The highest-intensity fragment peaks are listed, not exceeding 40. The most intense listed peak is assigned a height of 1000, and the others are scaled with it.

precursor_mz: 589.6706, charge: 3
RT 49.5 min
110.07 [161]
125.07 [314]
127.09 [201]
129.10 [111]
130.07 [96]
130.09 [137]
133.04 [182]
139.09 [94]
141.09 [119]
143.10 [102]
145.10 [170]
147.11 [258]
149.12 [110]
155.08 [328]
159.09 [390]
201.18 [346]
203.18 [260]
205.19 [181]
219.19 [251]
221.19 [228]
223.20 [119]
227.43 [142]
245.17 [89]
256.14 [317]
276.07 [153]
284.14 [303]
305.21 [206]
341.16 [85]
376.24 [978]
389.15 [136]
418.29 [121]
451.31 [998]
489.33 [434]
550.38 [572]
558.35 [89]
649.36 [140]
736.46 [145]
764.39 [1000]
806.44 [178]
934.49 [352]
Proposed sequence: [+304.2054]-ALC[+57.0215]DLGPWVK[+304.2054]
How sure: confident
Molecular formula: C67[13C]14H131N19[15N]2O20S | Error: -6.3 ppm | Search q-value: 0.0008 | Organism: Capra hircus | Observed mass: 1765.990 Da
Annotation:
  127.09 int(GP-CO)
  133.04 Imm-C(cam)
  155.08 int(GP)
  159.09 Imm-W
  256.14 int(PW-CO)
  276.07 int(C[+57.0215]D)
  284.14 int(PW)
  305.21 tag ion
  341.16 int(GPW)
  376.24 b1
  389.15 int(LC[+57.0215]D)
  451.31 y1
  489.33 b2
  550.38 y2
  649.36 b3
  736.46 y3
  764.39 b4
  934.49 b6

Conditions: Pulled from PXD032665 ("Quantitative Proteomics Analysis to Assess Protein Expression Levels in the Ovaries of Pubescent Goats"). Sampled organism(s): Capra hircus. Sample details: strain: Anhui white goat; material: ovary; itraq mix: prepubertal and pubertal ovaries. The protease used was trypsin. Tandem mass spectra were obtained on Q Exactive HF.